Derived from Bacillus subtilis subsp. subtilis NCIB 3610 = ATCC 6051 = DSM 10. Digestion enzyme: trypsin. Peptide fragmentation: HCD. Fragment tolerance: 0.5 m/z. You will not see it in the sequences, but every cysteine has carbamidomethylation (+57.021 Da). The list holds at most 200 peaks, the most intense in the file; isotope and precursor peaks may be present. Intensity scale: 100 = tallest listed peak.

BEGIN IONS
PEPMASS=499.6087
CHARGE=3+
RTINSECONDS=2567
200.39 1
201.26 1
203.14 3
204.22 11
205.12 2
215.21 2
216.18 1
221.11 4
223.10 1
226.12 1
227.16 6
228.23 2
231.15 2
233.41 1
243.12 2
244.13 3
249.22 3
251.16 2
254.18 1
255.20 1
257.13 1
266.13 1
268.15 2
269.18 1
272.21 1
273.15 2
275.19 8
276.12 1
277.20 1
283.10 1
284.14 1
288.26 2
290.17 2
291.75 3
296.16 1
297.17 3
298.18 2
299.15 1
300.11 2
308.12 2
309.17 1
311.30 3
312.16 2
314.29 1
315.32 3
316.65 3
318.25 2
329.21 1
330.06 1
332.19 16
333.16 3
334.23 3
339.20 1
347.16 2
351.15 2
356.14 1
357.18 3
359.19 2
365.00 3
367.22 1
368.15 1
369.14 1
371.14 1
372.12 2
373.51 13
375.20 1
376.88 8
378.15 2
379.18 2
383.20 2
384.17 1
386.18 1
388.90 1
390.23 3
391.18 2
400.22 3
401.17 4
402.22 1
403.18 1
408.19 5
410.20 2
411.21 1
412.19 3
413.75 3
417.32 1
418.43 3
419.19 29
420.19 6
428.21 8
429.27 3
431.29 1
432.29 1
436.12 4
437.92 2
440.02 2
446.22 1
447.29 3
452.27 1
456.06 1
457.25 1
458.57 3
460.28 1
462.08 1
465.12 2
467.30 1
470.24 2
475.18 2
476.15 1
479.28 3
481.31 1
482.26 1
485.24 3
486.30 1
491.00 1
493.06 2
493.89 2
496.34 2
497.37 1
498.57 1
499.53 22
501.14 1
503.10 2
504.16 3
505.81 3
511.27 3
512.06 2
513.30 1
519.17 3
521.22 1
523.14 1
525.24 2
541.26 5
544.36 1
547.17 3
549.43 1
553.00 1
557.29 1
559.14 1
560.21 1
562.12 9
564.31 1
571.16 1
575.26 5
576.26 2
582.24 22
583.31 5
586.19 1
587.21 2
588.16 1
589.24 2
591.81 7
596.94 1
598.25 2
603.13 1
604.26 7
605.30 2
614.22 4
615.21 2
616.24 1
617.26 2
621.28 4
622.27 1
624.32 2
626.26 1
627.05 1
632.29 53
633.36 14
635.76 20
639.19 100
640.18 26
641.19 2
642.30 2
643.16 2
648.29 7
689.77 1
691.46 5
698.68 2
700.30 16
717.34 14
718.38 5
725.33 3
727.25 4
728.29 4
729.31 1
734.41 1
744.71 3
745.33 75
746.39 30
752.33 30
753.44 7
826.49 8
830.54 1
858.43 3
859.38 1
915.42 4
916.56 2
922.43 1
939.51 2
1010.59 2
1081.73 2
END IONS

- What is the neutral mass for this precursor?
  In daltons, 1495.804, from (m/z − 1.00728) × 3.

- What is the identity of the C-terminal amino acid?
  K = lysine.

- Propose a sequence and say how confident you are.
  1. KGEIFGIIGYSGAGK (0.99)

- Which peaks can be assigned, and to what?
  y7 639.19
b7 745.33
b6 632.29
y8 752.33
b7+i 746.39
y5 419.19
y7+i 640.18
y6 582.24
y4 332.19
b6+i 633.36
b7²⁺ 373.51
y2 204.22
y8²⁺ 376.88
b4 428.21
y3 275.19
y8+i 753.44
y12²⁺ 591.81
y5+i 420.19
b5 575.26
y5-H2O 401.17
b9 915.42
b8 858.43
b9+i 916.56
b5+i 576.26
y5-H2O+i 402.22
b8+i 859.38

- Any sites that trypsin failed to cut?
  missed=1; after K1.